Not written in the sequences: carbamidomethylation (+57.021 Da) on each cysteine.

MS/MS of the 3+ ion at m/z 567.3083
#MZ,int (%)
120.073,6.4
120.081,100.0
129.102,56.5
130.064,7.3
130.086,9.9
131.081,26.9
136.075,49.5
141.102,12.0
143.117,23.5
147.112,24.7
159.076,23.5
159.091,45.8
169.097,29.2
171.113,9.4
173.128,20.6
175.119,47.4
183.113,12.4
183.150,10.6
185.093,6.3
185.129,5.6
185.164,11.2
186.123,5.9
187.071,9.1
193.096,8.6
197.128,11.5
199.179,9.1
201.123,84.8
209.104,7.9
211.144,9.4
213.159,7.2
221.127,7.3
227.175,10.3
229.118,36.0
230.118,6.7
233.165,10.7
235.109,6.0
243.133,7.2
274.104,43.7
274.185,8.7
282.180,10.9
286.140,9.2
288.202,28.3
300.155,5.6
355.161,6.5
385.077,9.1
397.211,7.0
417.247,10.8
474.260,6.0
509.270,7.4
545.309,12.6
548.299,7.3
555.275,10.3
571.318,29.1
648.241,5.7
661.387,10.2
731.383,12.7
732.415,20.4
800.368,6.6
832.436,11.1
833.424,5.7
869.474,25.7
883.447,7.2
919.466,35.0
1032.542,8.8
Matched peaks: 131.081 a(2)+; 159.076 b(2)+; 159.091 W immonium; 175.119 y(1)+; 274.104 b(3)+; 282.180 internal LPA; 288.202 y(2)+; 300.155 internal ADL; 397.211 internal ADLP; 417.247 y(3)+; 545.309 y(4)+; 555.275 b(6)+; 731.383 y(5)+; 832.436 y(6)+; 919.466 y(7)+; 1032.542 y(8)+
Peptide: SADLPAIISTWQELR (good, 90%)
Share of listed intensity explained: 30%
Backbone bonds with an ion: 11 of 14
From protein: Serine--tRNA ligase, mitochondrial (SARS2, Q9NP81)
Protein's organism: Homo sapiens
Observed mass: 1698.903 Da

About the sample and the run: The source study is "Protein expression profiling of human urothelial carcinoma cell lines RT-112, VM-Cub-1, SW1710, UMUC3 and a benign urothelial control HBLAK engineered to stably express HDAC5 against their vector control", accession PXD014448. This one is from Homo sapiens. Conditions of this sample: strain: VM-CUB-1; material: cultured cells; genotype: HDAC5 overexpression (lentiviral); health: urothelial carcinoma; medium: DMEM GlutaMAX with 10% fetal calf serum. Proteins were cut into peptides with trypsin. Measured on Q Exactive (HCD).